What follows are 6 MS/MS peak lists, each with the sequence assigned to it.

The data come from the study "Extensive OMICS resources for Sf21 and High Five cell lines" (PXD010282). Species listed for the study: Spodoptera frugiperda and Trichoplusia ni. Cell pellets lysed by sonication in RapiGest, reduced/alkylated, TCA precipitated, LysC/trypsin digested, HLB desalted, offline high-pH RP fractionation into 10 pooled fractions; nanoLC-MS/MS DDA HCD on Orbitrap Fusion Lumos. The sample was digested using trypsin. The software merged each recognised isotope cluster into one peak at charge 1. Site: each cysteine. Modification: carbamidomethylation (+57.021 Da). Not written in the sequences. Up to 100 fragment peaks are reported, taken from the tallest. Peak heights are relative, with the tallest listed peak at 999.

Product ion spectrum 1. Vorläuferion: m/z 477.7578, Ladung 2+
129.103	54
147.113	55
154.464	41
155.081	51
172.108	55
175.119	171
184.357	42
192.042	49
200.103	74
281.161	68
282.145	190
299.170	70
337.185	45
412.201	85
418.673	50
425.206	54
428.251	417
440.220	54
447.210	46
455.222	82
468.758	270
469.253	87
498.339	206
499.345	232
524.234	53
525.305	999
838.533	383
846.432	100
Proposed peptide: QAVMPPPSK
Certainty: 0.98
Explained peaks: 129.103 y1-H2O | 147.113 y1 | 172.108 a2 | 200.103 b2 | 281.161 b3-H2O | 282.145 b3-NH3 | 299.170 b3 | 412.201 b4-H2O | 428.251 y4 | 525.305 y5

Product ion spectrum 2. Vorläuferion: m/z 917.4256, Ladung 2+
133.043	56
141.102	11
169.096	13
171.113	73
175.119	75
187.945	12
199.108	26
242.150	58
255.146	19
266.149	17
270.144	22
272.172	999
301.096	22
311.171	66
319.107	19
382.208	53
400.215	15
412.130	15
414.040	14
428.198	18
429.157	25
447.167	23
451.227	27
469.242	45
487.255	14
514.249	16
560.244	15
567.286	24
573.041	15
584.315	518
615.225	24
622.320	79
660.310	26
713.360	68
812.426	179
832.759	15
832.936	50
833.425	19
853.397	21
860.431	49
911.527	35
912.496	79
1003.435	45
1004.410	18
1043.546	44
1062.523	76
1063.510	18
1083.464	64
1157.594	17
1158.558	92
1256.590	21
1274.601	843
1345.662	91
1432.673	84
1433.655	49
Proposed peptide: LGACSAPDTTSLSWDPR
Certainty: 0.99
Explained peaks: 133.043 C(cam) immonium | 141.102 internal AP-CO | 169.096 internal AP | 171.113 b2 | 175.119 y1 | 242.150 b3 | 255.146 y2-NH3 | 272.172 y2 | 301.096 internal ACS-H2O | 319.107 internal ACS | 660.310 y5 | 860.431 y7 | 1062.523 y9 | 1256.590 y11-H2O | 1274.601 y11 | 1432.673 y13

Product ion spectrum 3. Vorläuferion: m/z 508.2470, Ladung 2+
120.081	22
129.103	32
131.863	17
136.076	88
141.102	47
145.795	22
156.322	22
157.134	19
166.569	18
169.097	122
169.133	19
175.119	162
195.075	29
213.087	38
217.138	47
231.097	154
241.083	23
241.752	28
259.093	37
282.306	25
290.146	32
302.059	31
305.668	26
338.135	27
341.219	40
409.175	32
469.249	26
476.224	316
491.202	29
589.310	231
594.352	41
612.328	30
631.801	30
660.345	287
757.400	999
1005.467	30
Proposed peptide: EEPAIWDR
Certainty: 0.99
Explained peaks: 141.102 internal PA-CO | 169.097 internal PA | 175.119 y1 | 231.097 a2 | 241.083 b2-H2O | 259.093 b2 | 290.146 y2 | 338.135 b3-H2O | 409.175 b4-H2O | 476.224 y3 | 589.310 y4 | 660.345 y5 | 757.400 y6

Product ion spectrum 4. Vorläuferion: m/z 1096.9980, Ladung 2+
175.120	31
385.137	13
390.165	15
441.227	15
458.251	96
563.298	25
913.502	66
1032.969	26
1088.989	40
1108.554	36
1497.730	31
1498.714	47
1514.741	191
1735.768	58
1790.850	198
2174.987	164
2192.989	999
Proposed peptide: EASDFEPYEPDRVAEPWR
Certainty: 0.90
Explained peaks: 175.120 y1 | 385.137 b4-H2O | 390.165 internal EPY | 441.227 y3-NH3 | 458.251 y3 | 563.298 y9(2+) | 913.502 y7 | 1108.554 y9-NH3 | 1514.741 y12 | 1790.850 y14 | 2192.989 precursor

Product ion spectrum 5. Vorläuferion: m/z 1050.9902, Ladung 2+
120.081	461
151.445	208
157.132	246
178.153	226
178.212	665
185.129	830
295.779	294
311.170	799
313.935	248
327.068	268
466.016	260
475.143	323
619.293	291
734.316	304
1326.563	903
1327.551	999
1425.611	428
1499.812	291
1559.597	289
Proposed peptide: ALLQSYVGQEFMDEDDIK
Certainty: 0.90
Explained peaks: 120.081 F immonium | 157.132 a2 | 185.129 b2 | 619.293 y5 | 734.316 y6 | 1326.563 y11 | 1425.611 y12

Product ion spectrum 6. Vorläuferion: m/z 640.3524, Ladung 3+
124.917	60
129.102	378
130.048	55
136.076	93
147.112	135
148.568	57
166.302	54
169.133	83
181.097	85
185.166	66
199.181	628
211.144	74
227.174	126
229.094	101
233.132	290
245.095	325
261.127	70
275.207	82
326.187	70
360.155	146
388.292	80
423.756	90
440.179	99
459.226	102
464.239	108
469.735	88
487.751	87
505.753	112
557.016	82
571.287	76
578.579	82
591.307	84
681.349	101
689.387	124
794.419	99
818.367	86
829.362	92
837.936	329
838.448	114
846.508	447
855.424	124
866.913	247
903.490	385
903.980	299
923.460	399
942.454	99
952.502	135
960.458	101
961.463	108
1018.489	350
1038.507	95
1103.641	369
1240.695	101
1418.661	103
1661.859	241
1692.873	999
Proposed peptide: ILEADHHGSIPFDVLKK
Certainty: 0.99
Explained peaks: 129.102 y1-H2O | 147.112 y1 | 199.181 a2 | 211.144 internal IP | 227.174 b2 | 275.207 y2 | 360.155 internal PFD | 388.292 y3 | 423.756 y7(2+) | 459.226 internal PFDV | 689.387 y12(2+) | 837.936 y15-H2O(2+) | 846.508 y7 | 855.424 b8-H2O | 903.490 y16(2+) | 942.454 b9-H2O | 960.458 b9 | 961.463 b9 iso1 | 1103.641 y10 | 1240.695 y11 | 1692.873 y15